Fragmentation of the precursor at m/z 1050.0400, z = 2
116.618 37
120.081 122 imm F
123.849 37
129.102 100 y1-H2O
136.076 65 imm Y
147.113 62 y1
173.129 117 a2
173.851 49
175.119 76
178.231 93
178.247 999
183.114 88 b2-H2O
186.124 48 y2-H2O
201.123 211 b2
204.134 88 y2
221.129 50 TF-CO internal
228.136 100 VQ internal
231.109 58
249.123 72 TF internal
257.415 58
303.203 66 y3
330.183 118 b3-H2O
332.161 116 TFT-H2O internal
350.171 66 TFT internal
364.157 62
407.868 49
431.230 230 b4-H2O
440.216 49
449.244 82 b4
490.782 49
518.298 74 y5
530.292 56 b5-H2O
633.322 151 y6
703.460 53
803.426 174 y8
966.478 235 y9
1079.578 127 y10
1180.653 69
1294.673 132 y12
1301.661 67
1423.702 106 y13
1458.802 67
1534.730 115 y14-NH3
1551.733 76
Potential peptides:
  VTFTVQENTLYGLDNTVGK, probability 0.99
PTMs: none
Molecular formula: C93H147N23O32
Calculated monoisotopic mass: 2098.0582 Da
Matched intensity: 60%
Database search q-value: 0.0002
Protein's organism: Moorella thermoacetica
Observed mass: 2098.065 Da
Cleavage: one end was not made by the enzyme
Residues the ladder does not order: V1-T2, F3-T4, V5-Q6, N8-T9, G12-L13, N15-T16

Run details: Source species: Moorella thermoacetica ATCC 39073. Proteins were subjected to digestion with trypsin. How were the spectra acquired? On Orbitrap Fusion Lumos, using HCD.